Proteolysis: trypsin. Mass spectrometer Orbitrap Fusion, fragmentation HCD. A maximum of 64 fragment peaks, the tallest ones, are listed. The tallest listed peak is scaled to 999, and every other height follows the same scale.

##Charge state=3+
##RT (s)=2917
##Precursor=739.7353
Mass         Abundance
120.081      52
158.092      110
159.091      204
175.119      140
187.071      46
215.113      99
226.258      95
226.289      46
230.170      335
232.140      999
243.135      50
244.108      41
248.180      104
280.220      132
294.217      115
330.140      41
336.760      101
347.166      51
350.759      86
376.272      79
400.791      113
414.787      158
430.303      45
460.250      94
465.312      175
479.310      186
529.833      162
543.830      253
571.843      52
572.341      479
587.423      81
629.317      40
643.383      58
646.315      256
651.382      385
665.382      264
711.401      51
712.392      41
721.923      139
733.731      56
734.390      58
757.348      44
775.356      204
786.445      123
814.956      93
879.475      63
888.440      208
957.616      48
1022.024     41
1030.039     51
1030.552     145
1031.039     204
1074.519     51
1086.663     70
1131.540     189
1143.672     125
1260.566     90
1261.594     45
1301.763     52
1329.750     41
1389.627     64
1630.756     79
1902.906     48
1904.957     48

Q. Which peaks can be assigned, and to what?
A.
m/z 232.140: y2
m/z 572.341: b6 2+
m/z 230.170: whole tag
m/z 665.382: b7 2+
m/z 646.315: y6
m/z 543.830: b5 2+
m/z 888.440: y8
m/z 775.356: y7
m/z 159.091: imm(W)
m/z 1131.540: y10
m/z 479.310: b4 2+
m/z 414.787: b3 2+
m/z 175.119: y1
m/z 721.923: b8 2+
m/z 1143.672: b6
m/z 786.445: b9 2+
m/z 294.217: b1 2+
m/z 158.092: y1-NH3
m/z 215.113: y2-NH3
m/z 460.250: y4
m/z 814.956: b10 2+
m/z 350.759: b2 2+
m/z 587.423: b1
m/z 1630.756: y14
m/z 1086.663: b5
m/z 1389.627: y12
m/z 879.475: b11 2+
m/z 733.731: prec-H2O 3+
m/z 1301.763: a7
m/z 1074.519: y9
m/z 347.166: y3
m/z 243.135: LE internal
m/z 957.616: b4
m/z 187.071: EG internal
m/z 757.348: y7-H2O
m/z 244.108: GW internal
m/z 330.140: y3-NH3
m/z 1329.750: b7

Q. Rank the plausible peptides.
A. {"(tmt)-K(tmt)LQEEGWLEGELN(deam)GR": "high"}

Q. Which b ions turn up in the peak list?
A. b1, b2, b3, b4, b5, b6, b7, b8, b9, b10 and b11.